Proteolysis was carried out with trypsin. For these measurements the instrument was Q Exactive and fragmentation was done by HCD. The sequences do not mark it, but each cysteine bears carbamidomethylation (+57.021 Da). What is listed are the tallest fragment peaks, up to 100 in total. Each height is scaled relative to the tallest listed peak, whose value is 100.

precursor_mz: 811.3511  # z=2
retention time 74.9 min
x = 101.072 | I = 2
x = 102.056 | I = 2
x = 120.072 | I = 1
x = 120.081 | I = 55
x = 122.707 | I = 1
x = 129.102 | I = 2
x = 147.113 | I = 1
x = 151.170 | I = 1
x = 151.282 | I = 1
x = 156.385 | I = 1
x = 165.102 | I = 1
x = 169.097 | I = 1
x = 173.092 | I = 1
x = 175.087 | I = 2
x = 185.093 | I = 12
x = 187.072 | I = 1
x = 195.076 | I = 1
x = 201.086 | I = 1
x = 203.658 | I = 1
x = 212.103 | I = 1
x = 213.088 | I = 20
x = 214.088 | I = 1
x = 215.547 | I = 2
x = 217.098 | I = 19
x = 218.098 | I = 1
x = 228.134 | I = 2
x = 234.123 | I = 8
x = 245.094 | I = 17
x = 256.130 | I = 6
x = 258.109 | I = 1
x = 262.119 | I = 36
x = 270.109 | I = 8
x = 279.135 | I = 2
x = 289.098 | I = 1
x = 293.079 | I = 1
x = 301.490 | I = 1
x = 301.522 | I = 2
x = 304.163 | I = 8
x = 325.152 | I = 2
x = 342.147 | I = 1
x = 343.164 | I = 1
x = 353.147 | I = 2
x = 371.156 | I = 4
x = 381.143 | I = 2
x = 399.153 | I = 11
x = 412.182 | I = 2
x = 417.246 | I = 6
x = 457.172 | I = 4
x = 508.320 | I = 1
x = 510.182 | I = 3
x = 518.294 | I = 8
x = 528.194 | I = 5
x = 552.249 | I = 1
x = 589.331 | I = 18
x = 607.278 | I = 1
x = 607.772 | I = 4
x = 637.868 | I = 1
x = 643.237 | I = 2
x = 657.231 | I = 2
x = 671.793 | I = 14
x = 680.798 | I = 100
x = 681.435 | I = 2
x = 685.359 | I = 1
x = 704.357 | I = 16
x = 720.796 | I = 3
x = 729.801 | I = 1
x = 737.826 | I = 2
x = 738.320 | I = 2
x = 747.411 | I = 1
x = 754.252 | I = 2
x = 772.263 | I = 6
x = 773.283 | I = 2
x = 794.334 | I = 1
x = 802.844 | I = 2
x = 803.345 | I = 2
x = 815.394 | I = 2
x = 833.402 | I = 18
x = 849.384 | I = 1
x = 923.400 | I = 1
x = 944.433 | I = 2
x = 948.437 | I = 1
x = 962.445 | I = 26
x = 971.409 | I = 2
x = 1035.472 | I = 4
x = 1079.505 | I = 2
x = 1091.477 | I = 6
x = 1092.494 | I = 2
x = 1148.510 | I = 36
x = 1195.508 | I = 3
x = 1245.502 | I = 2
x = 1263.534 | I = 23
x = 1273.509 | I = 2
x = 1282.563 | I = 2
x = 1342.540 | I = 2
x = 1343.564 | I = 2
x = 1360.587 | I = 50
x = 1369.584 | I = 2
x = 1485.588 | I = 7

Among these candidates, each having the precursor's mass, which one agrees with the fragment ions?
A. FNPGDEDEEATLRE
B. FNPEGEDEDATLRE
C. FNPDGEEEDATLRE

C - FNPDGEEEDATLRE. b and y ions matched: 11 for A, 12 for B and 14 for C.

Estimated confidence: 0.99
Fragment matches:
102.056,immonium E
120.081,immonium F
173.092,internal-AT
185.093,internal-PD-CO
187.072,internal-GE
212.103,internal-NP
213.088,internal-PD
234.123,a2+
245.094,b2-NH3+
262.119,b2+
270.109,internal-PDG
304.163,y2+
342.147,b3-NH3+
399.153,internal-PDGE
417.246,y3+
457.172,b4-NH3+
518.294,y4+
528.194,internal-PDGEE
589.331,y5+
643.237,b6-NH3+
671.793,y12-H2O++
680.798,y12++
704.357,y6+
737.826,b13++
802.844,precursor-NH3++
803.345,precursor-NH3++ M+1
815.394,y7-H2O+
833.402,y7+
944.433,y8-H2O+
962.445,y8+
1091.477,y9+
1148.510,y10+
1263.534,y11+
1343.564,y12-NH3+
1360.587,y12+